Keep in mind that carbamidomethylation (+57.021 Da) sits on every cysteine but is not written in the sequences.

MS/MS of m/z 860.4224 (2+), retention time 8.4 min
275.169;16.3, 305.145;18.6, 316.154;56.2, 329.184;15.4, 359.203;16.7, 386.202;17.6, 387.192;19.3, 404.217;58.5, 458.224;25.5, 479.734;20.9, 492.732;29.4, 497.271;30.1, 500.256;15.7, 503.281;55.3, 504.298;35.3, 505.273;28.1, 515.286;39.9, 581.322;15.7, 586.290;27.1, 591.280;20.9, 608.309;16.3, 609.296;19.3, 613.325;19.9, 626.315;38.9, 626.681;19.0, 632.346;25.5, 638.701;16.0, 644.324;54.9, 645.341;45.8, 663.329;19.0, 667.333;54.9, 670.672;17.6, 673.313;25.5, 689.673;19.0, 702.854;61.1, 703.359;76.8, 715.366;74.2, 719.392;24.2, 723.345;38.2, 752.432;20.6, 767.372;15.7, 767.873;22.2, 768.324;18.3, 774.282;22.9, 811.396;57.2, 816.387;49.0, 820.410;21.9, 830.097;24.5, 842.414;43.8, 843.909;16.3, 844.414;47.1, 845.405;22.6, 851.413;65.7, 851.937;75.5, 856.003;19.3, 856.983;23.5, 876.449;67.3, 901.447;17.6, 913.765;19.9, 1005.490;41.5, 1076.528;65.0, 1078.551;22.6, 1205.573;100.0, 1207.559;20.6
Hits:
* VSEAKEAEGTSQVEAGK (0.99)
PTMs: none; Calculated monoisotopic mass: 1718.8323 Da; Mass error: -1.2 ppm; Residues whose order the peaks leave open: V1-S2, T10-Q12, A15-K17
Peak identities: 275.169 [y3], 316.154 [b3], 329.184 [internal EAK], 386.202 [y4-H2O], 387.192 [b4], 404.217 [y4], 458.224 [internal EAKE], 492.732 [b10-H2O++], 497.271 [b5-H2O], 503.281 [y5], 515.286 [b5], 609.296 [b12++], 613.325 [y6-H2O], 626.315 [b6-H2O], 644.324 [b6], 667.333 [y13++], 702.854 [y14++], 703.359 [y14++ iso1], 715.366 [b7], 723.345 [b14++], 767.372 [y15++], 767.873 [y15++ iso1], 844.414 [b8], 851.413 [p-H2O++], 876.449 [y9], 901.447 [b9], 1005.490 [y10], 1076.528 [y11], 1205.573 [y12]

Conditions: The material is from Ovis aries. Cleaved with trypsin. Instrument of acquisition: timsTOF Pro.